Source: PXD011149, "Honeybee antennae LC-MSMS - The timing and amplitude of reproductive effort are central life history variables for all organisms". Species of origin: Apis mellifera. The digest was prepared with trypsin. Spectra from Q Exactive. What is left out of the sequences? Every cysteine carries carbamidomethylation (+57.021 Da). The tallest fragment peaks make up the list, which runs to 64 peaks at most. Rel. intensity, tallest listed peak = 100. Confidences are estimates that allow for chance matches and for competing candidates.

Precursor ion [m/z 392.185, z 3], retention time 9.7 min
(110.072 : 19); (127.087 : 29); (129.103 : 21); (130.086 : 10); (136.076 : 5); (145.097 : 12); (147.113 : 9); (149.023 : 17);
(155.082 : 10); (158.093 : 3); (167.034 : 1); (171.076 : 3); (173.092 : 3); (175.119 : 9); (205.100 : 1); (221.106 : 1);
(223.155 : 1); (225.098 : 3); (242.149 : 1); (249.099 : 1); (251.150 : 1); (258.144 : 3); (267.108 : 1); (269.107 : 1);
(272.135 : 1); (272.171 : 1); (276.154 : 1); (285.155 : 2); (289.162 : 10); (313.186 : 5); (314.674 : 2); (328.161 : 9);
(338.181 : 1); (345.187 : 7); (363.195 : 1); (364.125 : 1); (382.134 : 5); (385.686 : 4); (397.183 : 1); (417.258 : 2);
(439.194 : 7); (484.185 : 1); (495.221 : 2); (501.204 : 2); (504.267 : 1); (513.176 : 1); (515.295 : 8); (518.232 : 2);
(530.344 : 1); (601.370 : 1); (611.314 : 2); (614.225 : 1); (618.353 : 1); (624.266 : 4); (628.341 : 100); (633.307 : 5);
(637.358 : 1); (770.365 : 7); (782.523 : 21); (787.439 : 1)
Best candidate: TATMHEDLEK
Probability: 99%
Calculated monoisotopic mass: 1173.5336 Da
Matched intensity: 29%
Backbone bonds with an ion: 6 of 9
Protein: Moesin/ezrin/radixin homolog 1 (LOC408792, A0A7M7L620)
Stretches of unproven order: T1-A2, T3-M4, D7-L8
Peak identities: 147.113 = y1, 276.154 = y2, 504.267 = y4, 633.307 = y5, 770.365 = y6, 385.686 = y6^2, 173.092 = b2, 129.103 = y1-H2O, 130.086 = y1-NH3, 258.144 = y2-H2O, 155.082 = b2-H2O, 145.097 = a2, 364.125 = int(HED-H2O), 382.134 = int(HED), 495.221 = int(HEDL), 513.176 = int(MHED), 110.072 = imm(H)